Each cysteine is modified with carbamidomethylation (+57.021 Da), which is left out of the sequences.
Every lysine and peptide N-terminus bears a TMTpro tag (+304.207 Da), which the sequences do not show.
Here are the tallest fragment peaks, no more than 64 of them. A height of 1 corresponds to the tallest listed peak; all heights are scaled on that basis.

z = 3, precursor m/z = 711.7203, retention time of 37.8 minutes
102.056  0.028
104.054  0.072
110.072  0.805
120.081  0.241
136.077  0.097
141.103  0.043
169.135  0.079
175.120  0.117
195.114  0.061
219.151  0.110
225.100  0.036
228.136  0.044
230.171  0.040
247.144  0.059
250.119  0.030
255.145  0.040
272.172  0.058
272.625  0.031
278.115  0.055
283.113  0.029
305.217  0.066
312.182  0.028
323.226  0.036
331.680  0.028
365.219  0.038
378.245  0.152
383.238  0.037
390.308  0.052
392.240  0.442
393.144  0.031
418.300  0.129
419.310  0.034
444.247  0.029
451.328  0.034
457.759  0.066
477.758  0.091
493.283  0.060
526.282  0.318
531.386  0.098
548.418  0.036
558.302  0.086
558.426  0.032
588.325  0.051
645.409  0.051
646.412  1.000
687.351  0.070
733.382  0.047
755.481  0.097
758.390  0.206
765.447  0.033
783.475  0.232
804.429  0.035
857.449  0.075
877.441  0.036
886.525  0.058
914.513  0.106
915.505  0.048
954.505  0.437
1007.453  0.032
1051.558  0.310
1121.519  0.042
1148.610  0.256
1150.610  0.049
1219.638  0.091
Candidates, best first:
- LLDHMAPPPVAEQASPR: firm
Chemical formula: C88[13C]7H154N24[15N]2O27S | Calculated mass: 2132.1373 Da | Precursor error: +0.8 ppm | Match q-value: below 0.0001 | Precursor neutral mass: 2132.139 Da | Residues whose order the peaks leave open: Q13-S15
Interpreted peaks: b3+ = 646.412, imm H = 110.072, b4++ = 392.240, y9+ = 954.505, y10++ = 526.282, y10+ = 1051.558, y11+ = 1148.610, b4+ = 783.475, y7+ = 758.390, b1+ = 418.300, y1+ = 175.120, b5+ = 914.513, b2+ = 531.386, a4+ = 755.481, y12+ = 1219.638, y9++ = 477.758, y5+ = 558.302, y8+ = 857.449, imm M = 104.054, y6+ = 687.351, b5++ = 457.759, cleaved tag = 305.217, int PP = 195.114, b6++ = 493.283, y2+ = 272.172, a1+ = 390.308, y2-NH3+ = 255.145, int PPVA = 365.219, b4-H2O++ = 383.238, imm E = 102.056

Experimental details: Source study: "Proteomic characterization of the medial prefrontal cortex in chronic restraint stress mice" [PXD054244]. Derived from Mus musculus. Experimental condition: material: medial prefrontal cortex. The sample was digested using trypsin. Spectra from Orbitrap Fusion Lumos.